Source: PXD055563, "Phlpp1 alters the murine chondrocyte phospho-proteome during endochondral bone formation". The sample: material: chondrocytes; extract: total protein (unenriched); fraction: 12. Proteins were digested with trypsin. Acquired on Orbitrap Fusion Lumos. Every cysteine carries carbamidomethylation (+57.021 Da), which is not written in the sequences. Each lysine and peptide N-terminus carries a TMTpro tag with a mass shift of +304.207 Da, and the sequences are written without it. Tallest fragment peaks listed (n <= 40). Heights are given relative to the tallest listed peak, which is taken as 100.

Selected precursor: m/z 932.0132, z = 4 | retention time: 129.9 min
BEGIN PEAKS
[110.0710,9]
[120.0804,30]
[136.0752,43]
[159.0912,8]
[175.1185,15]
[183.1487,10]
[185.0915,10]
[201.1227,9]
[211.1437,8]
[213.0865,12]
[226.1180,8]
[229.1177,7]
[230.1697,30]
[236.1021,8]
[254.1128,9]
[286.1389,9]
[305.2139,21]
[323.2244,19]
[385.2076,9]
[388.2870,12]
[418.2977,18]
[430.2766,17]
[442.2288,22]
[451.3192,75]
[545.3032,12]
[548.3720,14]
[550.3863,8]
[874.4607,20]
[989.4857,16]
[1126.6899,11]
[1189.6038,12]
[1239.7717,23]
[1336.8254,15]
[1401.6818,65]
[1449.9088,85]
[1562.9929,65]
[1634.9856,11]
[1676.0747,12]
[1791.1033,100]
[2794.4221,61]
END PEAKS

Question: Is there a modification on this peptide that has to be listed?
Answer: No reportable modification.

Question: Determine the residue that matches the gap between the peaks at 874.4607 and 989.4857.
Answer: The gap comes to 115.0250. The residue that fits is aspartate (D), residue mass 115.0269.

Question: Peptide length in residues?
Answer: Its length is 31 residues.

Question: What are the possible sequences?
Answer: {"LERPLVNLPLLLDPSSYVPDTVDLTDDALAR": "99%"}

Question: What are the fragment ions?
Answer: 136.0752 is imm Y | 175.1185 is y1 | 183.1487 is internal-PL-CO | 185.0915 is internal-PS | 201.1227 is internal-TV | 211.1437 is internal-PL | 213.0865 is internal-DP | 229.1177 is internal-LD | 305.2139 is cleaved tag | 418.2977 is b1 | 430.2766 is y4 | 545.3032 is y5 | 874.4607 is y8 | 989.4857 is y9 | 1126.6899 is b7 | 1189.6038 is y11 | 1239.7717 is b8 | 1336.8254 is b9 | 1401.6818 is y13 | 1449.9088 is b10 | 1562.9929 is b11 | 1676.0747 is b12 | 1791.1033 is b13 | 2794.4221 is y26-H2O

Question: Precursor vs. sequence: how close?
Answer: -0.6 ppm, based on a calculated m/z of 932.0138.

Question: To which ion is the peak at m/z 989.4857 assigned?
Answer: The ion y9 accounts for m/z 989.4857: the last 9 residues (DLTDDALAR), charge 1+.

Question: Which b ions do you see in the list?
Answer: b1, b7, b8, b9, b10, b11, b12 and b13.